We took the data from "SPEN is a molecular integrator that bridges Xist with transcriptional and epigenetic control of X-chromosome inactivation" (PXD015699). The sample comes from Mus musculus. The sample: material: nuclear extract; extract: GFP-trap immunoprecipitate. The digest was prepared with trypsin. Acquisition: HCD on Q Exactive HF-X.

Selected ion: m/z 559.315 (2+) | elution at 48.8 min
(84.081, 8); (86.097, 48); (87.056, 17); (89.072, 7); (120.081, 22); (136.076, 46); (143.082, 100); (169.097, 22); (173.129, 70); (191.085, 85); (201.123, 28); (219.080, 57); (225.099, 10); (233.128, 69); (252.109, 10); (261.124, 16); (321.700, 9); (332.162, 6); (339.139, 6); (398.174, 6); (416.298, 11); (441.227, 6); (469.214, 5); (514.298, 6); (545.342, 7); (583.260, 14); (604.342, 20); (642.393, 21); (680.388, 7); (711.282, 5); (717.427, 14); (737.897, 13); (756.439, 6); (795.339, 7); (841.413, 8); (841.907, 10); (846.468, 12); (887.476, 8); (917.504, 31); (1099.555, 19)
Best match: SIAEISQTLR
Conf.: probable
Not ruled out: n/a
Elemental formula: C47H84N14O17
Matched intensity: 26%
Cleavages seen: 4 of 9
Residues the ladder does not order: S1-I2, S6-R10
Matched peaks:
(84.081, 8) = unknown; (86.097, 48) = imm. L/I; (87.056, 17) = unknown; (89.072, 7) = unknown; (120.081, 22) = unknown; (136.076, 46) = unknown; (143.082, 100) = unknown; (169.097, 22) = unknown; (173.129, 70) = a2; (191.085, 85) = unknown; (201.123, 28) = b2; (219.080, 57) = unknown; (225.099, 10) = unknown; (233.128, 69) = unknown; (252.109, 10) = unknown; (261.124, 16) = unknown; (321.700, 9) = unknown; (332.162, 6) = unknown; (339.139, 6) = unknown; (398.174, 6) = unknown; (416.298, 11) = unknown; (441.227, 6) = unknown; (469.214, 5) = unknown; (514.298, 6) = unknown; (545.342, 7) = unknown; (583.260, 14) = unknown; (604.342, 20) = y5; (642.393, 21) = unknown; (680.388, 7) = unknown; (711.282, 5) = unknown; (717.427, 14) = y6; (737.897, 13) = unknown; (756.439, 6) = unknown; (795.339, 7) = unknown; (841.413, 8) = unknown; (841.907, 10) = unknown; (846.468, 12) = y7; (887.476, 8) = unknown; (917.504, 31) = y8; (1099.555, 19) = unknown
Probable co-eluting peptide: SMAPYPFSHNPDMNPELRK, charge 4, m/z 558.52; its peaks: b2 (219.080); y3 (416.298); y4 (545.342); y5 (642.393); y6 (756.439); y7 (887.476); y9 (1099.555)